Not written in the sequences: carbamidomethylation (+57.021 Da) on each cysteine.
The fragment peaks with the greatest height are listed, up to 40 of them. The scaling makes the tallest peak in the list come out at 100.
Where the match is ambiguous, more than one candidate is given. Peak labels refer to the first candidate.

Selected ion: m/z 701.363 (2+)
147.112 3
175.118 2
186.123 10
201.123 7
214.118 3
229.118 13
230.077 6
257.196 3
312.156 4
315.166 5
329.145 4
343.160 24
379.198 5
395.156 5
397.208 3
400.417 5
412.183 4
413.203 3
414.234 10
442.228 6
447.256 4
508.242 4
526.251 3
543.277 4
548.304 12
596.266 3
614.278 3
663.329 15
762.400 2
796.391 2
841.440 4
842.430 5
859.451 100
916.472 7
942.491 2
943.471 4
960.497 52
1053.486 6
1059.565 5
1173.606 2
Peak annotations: 147.112 is y1 +K | 447.256 is y4 +NSV | 548.304 is y5 +T | 663.329 is y6 +N(deam) | 762.400 is y7 +V | 859.451 is y8 +P | 960.497 is y9 +T | 1059.565 is y10 +V | 1173.606 is y11 +N | 229.118 is b2 +LD | 343.160 is b3 +N | 442.228 is b4 +V | 543.277 is b5 +T | 841.440 is y8-18 | 842.430 is y8-17 | 942.491 is y9-18 | 943.471 is y9-17 | 526.251 is b5-17 | 201.123 is a2 | 315.166 is a3 | 414.234 is a4 | 186.123 is int NV-28 | 214.118 is int NV | 230.077 is int DN | 312.156 is int PVN(deam) | 329.145 is int DNV | 413.203 is int TPVN(deam) | 614.278 is int PVN(deam)TNS
ID: LDNVTPVN(deam)TNSVK
How sure: very strong
Next best: none in contention
Calculated monoisotopic mass: 1400.7147 Da
Intensity explained: 86%
Bonds covered: 9 of 12
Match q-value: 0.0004

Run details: The sample under study is from Schistosoma mansoni. Dissected worm fragments were sonicated, denatured with RapiGest, reduced, alkylated and trypsin-digested; 700 ng of peptides per run were separated over a 90 min gradient on a Q Exactive HF in positive mode with Top16 DDA. Experimental condition: material: esophageal fragment of adult worm; time: adult, 45 days after mouse infection. Digestion was done with trypsin. Instrument | Q Exactive HF.